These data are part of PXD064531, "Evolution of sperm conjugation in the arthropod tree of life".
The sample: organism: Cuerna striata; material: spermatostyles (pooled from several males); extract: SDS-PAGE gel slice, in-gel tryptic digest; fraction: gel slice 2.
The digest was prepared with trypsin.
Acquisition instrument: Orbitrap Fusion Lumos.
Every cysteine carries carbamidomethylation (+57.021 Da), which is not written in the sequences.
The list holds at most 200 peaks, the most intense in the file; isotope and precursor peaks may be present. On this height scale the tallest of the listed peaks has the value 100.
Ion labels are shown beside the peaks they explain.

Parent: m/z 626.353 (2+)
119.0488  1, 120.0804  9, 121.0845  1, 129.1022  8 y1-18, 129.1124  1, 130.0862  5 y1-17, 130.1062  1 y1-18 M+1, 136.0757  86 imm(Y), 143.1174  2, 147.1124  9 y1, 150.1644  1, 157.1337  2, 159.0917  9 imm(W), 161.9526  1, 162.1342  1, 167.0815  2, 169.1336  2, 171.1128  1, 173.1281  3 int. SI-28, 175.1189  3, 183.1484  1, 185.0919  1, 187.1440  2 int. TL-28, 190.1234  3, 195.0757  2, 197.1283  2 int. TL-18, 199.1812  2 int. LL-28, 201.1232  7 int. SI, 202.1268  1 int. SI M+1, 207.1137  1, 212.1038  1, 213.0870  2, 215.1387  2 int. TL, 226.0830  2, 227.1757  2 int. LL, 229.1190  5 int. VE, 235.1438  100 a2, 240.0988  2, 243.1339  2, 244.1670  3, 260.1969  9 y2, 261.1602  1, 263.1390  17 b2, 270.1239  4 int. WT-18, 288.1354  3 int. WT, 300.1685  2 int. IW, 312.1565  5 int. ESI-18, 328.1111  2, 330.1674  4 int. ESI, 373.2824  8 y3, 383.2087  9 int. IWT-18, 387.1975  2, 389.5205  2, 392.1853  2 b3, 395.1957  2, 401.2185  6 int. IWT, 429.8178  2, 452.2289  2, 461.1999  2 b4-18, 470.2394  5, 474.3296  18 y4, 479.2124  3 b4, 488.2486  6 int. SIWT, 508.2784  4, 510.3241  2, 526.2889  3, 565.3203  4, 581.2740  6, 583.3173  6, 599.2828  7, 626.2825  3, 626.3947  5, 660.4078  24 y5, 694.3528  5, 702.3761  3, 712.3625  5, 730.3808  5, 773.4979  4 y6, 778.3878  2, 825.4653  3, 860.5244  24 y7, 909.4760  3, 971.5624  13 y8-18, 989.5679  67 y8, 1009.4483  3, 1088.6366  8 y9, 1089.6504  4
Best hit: YVESIWTLLK [99%]
Calculated monoisotopic mass: 1250.6911 Da | Share of listed intensity explained: 77% | Bonds covered: 9 of 9